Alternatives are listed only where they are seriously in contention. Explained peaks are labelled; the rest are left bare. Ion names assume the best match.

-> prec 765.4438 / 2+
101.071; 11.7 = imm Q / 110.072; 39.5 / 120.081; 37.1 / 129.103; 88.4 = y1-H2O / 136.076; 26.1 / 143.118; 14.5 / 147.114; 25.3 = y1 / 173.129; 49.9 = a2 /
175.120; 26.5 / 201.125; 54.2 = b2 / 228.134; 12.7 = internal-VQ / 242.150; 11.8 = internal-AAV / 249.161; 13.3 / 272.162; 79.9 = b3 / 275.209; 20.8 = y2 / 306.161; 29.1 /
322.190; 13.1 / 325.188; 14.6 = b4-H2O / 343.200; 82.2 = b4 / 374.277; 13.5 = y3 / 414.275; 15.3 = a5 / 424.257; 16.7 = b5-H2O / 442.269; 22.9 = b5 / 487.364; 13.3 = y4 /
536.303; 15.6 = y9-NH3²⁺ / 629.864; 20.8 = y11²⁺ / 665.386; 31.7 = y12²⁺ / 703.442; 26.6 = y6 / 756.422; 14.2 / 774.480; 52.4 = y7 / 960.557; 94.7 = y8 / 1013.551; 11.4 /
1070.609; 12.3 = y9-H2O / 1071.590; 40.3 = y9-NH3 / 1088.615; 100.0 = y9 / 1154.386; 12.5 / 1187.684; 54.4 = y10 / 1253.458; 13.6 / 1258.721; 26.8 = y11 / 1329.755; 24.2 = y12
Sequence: SLAAVQWASEIVKK
Certainty: secure
Other contenders: nothing close
Modifications: none
Mass error: +7.7 ppm
Share of listed intensity explained: 80%
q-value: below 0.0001
Source protein: ATP/GTP-binding site motif A (P-loop):Small GTP-binding protein domain (MMP0901, Q6LYT6)
Position in protein: 101-114
Protein's organism: Methanococcus maripaludis
Order not fixed by the main ion series: S1-L2, S9-E10

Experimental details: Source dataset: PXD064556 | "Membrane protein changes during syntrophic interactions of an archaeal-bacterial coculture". Organisms in this study: Nitratidesulfovibrio vulgaris str. Hildenborough and Methanococcus maripaludis S2. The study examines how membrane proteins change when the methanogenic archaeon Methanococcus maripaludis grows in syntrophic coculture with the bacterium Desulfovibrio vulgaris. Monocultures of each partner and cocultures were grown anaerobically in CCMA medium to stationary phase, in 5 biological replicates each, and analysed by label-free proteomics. The sample: material: whole cells; medium: CCMA medium, anaerobic, 37 °C; time: stationary phase. Digest: trypsin. How were the spectra acquired? On Orbitrap Exploris 480, using HCD.